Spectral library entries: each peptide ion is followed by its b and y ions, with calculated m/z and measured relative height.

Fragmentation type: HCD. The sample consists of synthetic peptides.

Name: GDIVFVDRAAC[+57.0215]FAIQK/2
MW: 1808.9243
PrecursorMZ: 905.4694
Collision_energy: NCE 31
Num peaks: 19
147.113 75 y(1)
275.171 84 y(2)
286.140 91 b(3)
385.208 51 b(4)
388.255 100 y(3)
459.293 16 y(4)
602.793 21 b(11)^2
606.361 19 y(5)
676.327 15 b(12)^2
762.903 13 y(13)^2
766.392 15 y(6)
819.445 74 y(14)^2
1044.547 43 b(10)
1179.594 14 y(10)
1204.578 52 b(11)
1278.662 15 y(11)
1351.646 24 b(12)
1422.683 77 b(13)
1535.767 82 b(14)

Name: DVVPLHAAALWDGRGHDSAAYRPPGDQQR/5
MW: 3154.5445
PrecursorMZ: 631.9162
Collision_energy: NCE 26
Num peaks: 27
175.119 2 y(1)
215.103 100 b(2)
314.171 14 b(3)
431.236 8 y(3)
477.249 2 y(8)^2
558.781 4 y(9)^2
594.299 12 y(10)^2
604.295 2 y(16)^3
604.304 2 b(17)^3
623.302 46 y(17)^3
629.818 10 y(11)^2
661.367 2 b(6)
661.644 32 y(18)^3
673.334 20 y(12)^2
673.349 20 b(13)^2
723.670 52 y(19)^3
730.847 4 y(13)^2
761.365 13 y(20)^3
785.044 16 y(21)^3
797.390 4 y(7)
808.723 23 y(22)^3
827.888 2 y(15)^2
832.402 37 y(23)^3
874.478 9 b(9)
878.089 22 y(24)^3
915.783 7 y(25)^3
987.562 6 b(10)

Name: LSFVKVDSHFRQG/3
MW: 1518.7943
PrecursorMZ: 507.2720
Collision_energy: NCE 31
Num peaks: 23
201.123 18 b(2)
204.098 1 y(2)
322.667 8 y(5)^2
348.192 4 b(3)
360.199 8 y(3)
366.183 45 y(6)^2
423.696 3 y(7)^2
447.260 3 b(4)
473.230 12 y(8)^2
507.267 100 y(4)
507.274 100 b(9)^2
537.278 61 y(9)^2
575.355 1 b(5)
586.812 45 y(10)^2
644.326 6 y(5)
660.346 54 y(11)^2
703.862 87 y(12)^2
731.358 10 y(6)
789.451 8 b(7)
846.385 21 y(7)
876.483 2 b(8)
945.454 19 y(8)
1073.549 6 y(9)

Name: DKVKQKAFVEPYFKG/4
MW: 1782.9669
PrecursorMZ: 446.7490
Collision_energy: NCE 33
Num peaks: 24
204.134 93 y(2)
236.150 1 b(4)^2
244.129 28 b(2)
306.163 100 y(5)^2
315.855 2 b(8)^3
343.198 24 b(3)
348.878 3 b(9)^3
351.203 72 y(3)
364.227 1 b(6)^2
391.892 4 b(10)^3
399.745 7 b(7)^2
471.293 6 b(4)
473.279 30 b(8)^2
514.266 36 y(4)
522.814 39 b(9)^2
570.319 1 b(14)^3
587.335 11 b(10)^2
593.319 1 y(10)^2
599.351 4 b(5)
611.319 57 y(5)
635.861 3 b(11)^2
727.446 2 b(6)
798.483 4 b(7)
945.552 2 b(8)

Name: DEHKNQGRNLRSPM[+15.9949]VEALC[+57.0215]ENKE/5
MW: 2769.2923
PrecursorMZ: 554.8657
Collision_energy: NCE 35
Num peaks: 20
148.060 66 y(1)
245.077 8 b(2)
276.155 38 y(2)
340.139 16 y(5)^2
382.136 11 b(3)
390.198 24 y(3)
396.681 3 y(6)^2
450.232 2 b(11)^3
479.243 9 b(12)^3
519.241 24 y(4)
560.606 54 b(14)^3
593.629 32 b(15)^3
636.643 100 b(16)^3
654.656 8 y(16)^3
660.322 58 b(17)^3
679.272 38 y(5)
840.405 10 b(14)^2
889.939 3 b(15)^2
954.461 14 b(16)^2
989.979 14 b(17)^2